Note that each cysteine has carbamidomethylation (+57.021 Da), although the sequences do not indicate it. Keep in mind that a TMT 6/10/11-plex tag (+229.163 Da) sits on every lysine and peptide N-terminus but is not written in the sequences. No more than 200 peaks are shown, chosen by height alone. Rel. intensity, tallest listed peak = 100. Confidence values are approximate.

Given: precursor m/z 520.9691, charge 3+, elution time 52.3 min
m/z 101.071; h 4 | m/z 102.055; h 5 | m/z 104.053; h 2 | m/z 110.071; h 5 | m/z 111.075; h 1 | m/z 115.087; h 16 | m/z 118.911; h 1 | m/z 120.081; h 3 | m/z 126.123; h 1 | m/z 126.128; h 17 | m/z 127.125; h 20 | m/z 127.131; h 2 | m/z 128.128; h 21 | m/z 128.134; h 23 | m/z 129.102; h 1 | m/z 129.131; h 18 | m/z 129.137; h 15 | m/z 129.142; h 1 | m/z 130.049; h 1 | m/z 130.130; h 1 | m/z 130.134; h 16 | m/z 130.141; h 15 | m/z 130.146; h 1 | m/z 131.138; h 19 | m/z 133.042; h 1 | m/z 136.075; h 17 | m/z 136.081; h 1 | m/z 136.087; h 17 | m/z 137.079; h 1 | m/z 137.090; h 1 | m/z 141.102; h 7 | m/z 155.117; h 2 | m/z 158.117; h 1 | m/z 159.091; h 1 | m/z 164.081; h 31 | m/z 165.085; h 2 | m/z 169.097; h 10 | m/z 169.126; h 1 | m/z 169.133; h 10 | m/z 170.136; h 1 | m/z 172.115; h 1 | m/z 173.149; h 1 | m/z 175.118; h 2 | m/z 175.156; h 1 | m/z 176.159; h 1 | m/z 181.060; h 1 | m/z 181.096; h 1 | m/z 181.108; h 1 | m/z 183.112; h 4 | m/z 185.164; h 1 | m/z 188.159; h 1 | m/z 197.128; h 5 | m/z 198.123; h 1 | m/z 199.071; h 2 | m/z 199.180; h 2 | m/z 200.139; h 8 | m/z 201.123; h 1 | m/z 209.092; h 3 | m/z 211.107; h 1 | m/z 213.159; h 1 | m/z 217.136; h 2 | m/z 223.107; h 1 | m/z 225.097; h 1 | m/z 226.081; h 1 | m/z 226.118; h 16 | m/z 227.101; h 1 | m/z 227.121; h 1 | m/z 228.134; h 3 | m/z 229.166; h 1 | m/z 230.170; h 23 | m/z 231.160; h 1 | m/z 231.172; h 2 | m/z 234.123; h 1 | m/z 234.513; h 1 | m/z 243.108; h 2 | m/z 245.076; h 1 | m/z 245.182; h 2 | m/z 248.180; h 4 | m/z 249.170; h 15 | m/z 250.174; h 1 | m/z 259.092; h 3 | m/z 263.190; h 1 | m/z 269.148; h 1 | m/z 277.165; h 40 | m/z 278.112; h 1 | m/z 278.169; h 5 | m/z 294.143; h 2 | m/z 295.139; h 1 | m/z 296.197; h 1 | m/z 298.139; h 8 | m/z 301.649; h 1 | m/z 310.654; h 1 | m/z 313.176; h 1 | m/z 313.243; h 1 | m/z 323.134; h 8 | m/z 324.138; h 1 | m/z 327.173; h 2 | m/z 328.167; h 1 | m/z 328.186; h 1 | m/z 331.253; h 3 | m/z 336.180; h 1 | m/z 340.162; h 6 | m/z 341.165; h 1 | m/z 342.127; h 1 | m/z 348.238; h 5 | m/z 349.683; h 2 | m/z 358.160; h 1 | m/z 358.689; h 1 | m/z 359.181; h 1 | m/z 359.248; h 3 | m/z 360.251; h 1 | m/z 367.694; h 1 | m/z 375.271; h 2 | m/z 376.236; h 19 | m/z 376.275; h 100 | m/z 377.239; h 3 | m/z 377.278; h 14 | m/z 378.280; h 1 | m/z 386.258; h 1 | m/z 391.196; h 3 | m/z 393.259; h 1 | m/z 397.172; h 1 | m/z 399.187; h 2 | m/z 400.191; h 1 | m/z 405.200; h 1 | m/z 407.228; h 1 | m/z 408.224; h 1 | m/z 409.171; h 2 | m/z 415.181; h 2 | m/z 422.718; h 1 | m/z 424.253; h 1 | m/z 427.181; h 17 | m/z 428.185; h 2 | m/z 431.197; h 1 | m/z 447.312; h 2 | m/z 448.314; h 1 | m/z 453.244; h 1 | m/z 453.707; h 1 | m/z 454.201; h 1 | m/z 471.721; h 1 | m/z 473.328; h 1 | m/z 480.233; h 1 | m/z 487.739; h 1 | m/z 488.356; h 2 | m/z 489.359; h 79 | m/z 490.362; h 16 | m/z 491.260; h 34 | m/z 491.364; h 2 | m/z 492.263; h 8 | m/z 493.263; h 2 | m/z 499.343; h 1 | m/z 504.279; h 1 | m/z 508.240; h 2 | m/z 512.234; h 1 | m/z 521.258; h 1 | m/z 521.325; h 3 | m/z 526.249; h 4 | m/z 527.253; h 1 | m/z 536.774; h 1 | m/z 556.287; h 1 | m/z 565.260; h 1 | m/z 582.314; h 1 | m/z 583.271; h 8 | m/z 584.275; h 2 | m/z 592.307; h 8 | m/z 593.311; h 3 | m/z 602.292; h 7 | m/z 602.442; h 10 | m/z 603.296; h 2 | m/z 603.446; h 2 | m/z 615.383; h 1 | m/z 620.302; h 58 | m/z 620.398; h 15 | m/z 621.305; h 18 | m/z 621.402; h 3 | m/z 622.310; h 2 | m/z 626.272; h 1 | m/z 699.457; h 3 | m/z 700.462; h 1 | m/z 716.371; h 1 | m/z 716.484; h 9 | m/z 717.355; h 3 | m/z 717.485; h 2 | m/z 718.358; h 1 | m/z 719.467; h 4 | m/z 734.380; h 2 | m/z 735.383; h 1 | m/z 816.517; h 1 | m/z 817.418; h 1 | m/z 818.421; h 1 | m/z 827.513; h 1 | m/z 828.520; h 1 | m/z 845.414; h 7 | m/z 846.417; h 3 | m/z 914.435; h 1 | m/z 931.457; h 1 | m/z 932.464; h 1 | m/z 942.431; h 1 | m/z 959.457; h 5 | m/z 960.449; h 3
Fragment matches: 101.071: imm Q, 102.055: imm E, 104.053: imm M, 126.123: reporter, 126.128: reporter, 127.125: reporter, 127.131: reporter, 128.128: reporter, 128.134: reporter, 129.131: reporter, 129.137: reporter, 129.142: reporter, 130.130: reporter, 130.134: reporter, 130.141: reporter, 130.146: reporter, 131.138: reporter, 230.170: whole tag, 231.172: whole tag isotope, 245.182: y2++, 359.248: y1-NH3, 360.251: y1-NH3 isotope, 376.275: y1, 377.278: y1 isotope, 378.280: y1 2nd isotope, 489.359: y2, 490.362: y2 isotope, 491.364: y2 2nd isotope, 556.287: b3-CH4SO, 592.307: a3, 593.311: a3 isotope, 602.292: b3-H2O, 602.442: y3, 603.296: b3-H2O isotope, 603.446: y3 isotope, 620.302: b3, 621.305: b3 isotope, 622.310: b3 2nd isotope, 717.355: b4, 718.358: b4 isotope, 942.431: b6-NH3, 959.457: b6
Suggested sequence: M(ox)DQPELILK
Reliability: 75%

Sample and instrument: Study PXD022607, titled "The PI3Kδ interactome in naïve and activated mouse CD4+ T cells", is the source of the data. The sample under study is from Mus musculus. Sample details: material: CD4+ T cell blasts; extract: streptavidin affinity purification; mixed: p110δ-AviTag vs control pull-down, unstimulated vs TCR-stimulated. The peptides result from digestion with trypsin. Data were collected with HCD fragmentation on Q Exactive Plus.